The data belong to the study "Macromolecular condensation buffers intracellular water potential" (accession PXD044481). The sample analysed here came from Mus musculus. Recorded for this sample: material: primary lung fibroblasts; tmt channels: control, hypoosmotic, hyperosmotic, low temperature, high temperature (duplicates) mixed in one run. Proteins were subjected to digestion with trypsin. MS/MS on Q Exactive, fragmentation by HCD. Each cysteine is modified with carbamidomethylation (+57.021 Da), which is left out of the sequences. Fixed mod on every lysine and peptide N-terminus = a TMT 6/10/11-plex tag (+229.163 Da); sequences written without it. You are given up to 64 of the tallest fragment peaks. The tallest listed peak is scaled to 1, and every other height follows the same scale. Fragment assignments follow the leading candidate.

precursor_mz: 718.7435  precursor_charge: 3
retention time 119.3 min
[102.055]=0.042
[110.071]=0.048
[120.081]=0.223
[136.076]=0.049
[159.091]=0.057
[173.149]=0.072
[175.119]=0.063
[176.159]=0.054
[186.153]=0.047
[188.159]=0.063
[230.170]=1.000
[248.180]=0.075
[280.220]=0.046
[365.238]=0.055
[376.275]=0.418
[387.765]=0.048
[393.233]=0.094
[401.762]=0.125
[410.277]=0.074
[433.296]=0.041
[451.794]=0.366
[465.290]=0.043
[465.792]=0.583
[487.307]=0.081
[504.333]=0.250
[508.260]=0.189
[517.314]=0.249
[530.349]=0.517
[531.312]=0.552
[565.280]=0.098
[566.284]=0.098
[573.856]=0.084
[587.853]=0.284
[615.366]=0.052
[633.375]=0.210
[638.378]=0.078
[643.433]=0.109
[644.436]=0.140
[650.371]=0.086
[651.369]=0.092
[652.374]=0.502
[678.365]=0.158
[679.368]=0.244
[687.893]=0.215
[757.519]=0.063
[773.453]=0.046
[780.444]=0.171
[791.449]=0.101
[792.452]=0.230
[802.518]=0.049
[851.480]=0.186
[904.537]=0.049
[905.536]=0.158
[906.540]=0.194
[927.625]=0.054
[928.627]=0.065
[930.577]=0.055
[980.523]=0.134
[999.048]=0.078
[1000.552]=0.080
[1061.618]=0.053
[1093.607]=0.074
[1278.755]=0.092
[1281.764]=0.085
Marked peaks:
y1 +K	376.275
y2 +Q	504.333
y3 +E	633.375
y4 +F	780.444
y5 +A	851.480
y6 +E	980.523
y7 +L	1093.607
b3 +KTN	802.518
b3(2+)	401.762
b4 +Q	930.577
b4(2+)	465.792
b5 +M	1061.618
b5(2+)	531.312
b6(2+) +L	587.853
b7(2+) +E	652.374
b8(2+) +A	687.893
y2-17	487.307
y3-18	615.366
imm. E	102.055
imm. F	120.081
whole tag	230.170
Rank 1: KTNQMLEAFEQK
Certainty: 99%
Mods: only the fixed ones
Calculated mass: 2153.2123 Da
Share of listed intensity explained: 53%
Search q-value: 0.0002
Taxon: Mus musculus
Precursor neutral mass: 2153.209 Da
Another precursor seems to contribute: YDGIILPGK, 2+, precursor 717.44. Ions: y2 433.296, b2 508.260, y3 530.349, b3 565.280, y4 643.433, b4 678.365, b5 791.449, b6 904.537